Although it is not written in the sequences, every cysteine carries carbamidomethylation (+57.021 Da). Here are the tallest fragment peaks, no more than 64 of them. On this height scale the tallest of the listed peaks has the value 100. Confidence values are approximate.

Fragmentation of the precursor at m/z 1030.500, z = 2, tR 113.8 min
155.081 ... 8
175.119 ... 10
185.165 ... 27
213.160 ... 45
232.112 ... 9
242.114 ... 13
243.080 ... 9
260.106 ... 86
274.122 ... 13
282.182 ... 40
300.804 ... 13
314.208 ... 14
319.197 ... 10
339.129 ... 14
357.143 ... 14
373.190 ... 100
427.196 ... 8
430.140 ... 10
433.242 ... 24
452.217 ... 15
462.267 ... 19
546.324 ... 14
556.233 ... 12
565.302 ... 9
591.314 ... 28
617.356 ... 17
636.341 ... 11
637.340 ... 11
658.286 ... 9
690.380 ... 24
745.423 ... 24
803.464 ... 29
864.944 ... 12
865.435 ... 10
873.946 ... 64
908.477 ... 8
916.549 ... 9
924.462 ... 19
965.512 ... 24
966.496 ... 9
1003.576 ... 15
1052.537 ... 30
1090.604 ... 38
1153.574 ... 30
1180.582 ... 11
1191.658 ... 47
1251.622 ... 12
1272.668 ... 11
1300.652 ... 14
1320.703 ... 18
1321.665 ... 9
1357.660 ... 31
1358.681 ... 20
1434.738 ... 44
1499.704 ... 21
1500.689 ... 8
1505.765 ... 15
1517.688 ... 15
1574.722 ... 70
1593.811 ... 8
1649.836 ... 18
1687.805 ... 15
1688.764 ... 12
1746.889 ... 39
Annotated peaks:
- 319.20: y3 +TAK
- 433.24: y4 +N
- 546.32: y5 +I
- 617.36: y6 +A
- 745.42: y8 +GA
- 908.48: y9 +Y
- 965.51: y10 +G
- 1052.54: y11 +S
- 1153.57: y12 +T
- 1300.65: y13 +F
- 1357.66: y14 +G
- 1517.69: y15 +C
- 1574.72: y16 +G
- 1687.81: y17 +I
- 260.11: b2 +VC
- 373.19: b3 +L
- 1499.70: y15-H2O
- 1500.69: y15-NH3
- 232.11: a2
Putative peptide: VCLIGCGFTSGYGAAINTAK
Confidence in the match: very high, 99%
PTMs: only the fixed ones
Intensity explained: 39%
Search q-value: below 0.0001
Protein match: All-trans-retinol dehydrogenase [NAD(+)] ADH4 (Adh4, Q64563)
Residues: 174-193
Stretches of unproven order: V1-C2, G13-A14, T18-K20

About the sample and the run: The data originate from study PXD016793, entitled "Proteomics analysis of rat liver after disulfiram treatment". The sample analysed here came from Rattus norvegicus. Recorded for this sample: strain: Sprague-Dawley; material: liver; treatment: none (standard diet alone); dose: 0 mg/kg body weight; medium: standard diet; time: 12 weeks. The protease used was trypsin. Fragmentation was carried out by HCD, with Q Exactive as the instrument.